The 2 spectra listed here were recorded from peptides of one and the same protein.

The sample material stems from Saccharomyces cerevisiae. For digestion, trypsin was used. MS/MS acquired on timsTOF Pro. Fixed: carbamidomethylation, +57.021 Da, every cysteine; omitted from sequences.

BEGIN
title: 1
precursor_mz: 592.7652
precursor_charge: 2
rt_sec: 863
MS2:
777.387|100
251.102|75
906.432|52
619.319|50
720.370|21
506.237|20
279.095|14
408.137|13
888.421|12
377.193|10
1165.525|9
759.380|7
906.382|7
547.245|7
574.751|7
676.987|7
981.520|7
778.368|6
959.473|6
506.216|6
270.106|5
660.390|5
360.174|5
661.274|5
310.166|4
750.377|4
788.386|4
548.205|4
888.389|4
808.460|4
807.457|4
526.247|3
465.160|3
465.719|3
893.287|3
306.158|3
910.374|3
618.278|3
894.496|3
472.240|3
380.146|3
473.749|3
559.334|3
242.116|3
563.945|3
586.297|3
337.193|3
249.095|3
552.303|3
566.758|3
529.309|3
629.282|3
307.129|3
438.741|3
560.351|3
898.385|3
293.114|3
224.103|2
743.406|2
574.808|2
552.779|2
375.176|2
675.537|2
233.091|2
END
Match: DYEGTLEAMR [firm]
Labelled peaks: [(777.387, "y7"), (251.102, "a2"), (906.432, "y8"), (619.319, "y5"), (720.370, "y6"), (506.237, "y4"), (279.095, "b2"), (408.137, "b3"), (888.421, "y8-18"), (377.193, "y3"), (759.380, "y7-18"), (661.274, "b6-18"), (310.166, "y5^2"), (526.247, "y9-18^2"), (465.160, "b4"), (306.158, "y2"), (380.146, "a3"), (293.114, "YE internal")]

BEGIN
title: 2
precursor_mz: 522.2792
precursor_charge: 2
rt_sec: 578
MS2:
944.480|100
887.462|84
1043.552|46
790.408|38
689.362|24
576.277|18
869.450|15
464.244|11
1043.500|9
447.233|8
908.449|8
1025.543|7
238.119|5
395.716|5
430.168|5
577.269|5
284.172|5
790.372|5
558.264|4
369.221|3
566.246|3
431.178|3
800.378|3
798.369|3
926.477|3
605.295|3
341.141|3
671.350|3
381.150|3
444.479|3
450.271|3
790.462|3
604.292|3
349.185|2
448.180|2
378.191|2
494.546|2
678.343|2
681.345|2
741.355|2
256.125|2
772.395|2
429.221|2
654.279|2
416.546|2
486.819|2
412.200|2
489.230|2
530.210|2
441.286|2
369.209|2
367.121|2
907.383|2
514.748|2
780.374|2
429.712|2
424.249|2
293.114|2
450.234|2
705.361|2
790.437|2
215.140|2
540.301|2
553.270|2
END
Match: VGPTIEYHK [firm]
Labelled peaks: [(944.480, "y8"), (887.462, "y7"), (1043.552, "prec"), (790.408, "y6"), (689.362, "y5"), (576.277, "y4"), (869.450, "y7-18"), (447.233, "y3"), (284.172, "y2"), (558.264, "y4-18"), (926.477, "y8-18"), (671.350, "y5-18"), (450.271, "b5-18"), (741.355, "PTIEYH internal"), (772.395, "y6-18"), (429.221, "y3-18"), (293.114, "EY internal"), (215.140, "TI internal")]

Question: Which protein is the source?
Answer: Myosin-3 (MYO3, P36006).

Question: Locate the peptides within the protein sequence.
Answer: DYEGTLEAMR (272-281), VGPTIEYHK (917-925).

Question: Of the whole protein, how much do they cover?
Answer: They account for 19 of the protein's 1272 residues (1%).